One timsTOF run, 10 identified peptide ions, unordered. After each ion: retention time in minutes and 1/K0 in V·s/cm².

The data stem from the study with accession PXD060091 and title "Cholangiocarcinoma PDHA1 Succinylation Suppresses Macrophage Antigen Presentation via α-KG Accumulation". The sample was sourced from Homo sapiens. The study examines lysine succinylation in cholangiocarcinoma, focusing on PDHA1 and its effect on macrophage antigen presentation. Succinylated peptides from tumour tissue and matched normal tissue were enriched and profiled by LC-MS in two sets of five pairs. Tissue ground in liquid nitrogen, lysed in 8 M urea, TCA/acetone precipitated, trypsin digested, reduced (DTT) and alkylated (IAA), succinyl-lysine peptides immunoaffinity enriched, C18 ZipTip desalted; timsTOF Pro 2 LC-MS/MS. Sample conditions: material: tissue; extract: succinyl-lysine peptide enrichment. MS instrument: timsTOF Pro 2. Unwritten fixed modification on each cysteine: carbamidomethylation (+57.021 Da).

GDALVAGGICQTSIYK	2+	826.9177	32.2	1.070
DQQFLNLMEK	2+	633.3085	39.1	0.937
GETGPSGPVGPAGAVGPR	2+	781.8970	18.8	0.999
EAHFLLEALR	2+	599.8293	37.1	0.941
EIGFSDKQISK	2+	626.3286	15.5	0.935
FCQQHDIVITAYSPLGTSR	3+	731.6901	35.9	0.896
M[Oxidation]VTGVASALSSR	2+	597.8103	19.5	0.908
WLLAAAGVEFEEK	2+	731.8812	48.7	1.026
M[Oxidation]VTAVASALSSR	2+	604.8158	21.1	0.918
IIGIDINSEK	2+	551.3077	29.3	0.874